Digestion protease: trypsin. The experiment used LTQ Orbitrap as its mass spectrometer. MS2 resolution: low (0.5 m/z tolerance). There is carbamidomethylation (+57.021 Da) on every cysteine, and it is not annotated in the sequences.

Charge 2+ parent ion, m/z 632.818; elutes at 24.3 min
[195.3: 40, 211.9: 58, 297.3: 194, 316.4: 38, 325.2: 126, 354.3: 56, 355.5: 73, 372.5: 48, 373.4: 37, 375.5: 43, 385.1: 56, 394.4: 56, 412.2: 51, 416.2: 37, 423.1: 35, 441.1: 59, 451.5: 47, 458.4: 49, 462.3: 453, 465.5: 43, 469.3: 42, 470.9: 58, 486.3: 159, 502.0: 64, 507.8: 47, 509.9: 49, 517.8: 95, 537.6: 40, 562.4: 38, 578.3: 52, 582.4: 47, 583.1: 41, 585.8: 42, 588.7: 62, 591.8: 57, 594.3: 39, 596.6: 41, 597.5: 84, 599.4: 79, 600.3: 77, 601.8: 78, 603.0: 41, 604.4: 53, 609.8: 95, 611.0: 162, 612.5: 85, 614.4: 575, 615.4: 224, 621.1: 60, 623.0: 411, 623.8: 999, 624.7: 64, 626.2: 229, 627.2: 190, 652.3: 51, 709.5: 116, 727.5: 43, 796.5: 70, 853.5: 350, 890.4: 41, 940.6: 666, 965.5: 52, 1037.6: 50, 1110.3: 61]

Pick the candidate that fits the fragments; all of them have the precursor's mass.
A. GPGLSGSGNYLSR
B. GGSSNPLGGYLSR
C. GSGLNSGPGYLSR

Option A, GPGLSGSGNYLSR. b and y ion matches: 16 for A, 5 for B and 4 for C.

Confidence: 99%
Labelled peaks: a4 at 297.3 | b4 at 325.2 | y3 at 375.5 | b5-H2O at 394.4 | b5 at 412.2 | b6 at 469.3 | precursor-H2O++ at 623.8 | y5 at 652.3 | y6 at 709.5 | b9 at 727.5 | y7 at 796.5 | y8 at 853.5 | b10 at 890.4 | y9 at 940.6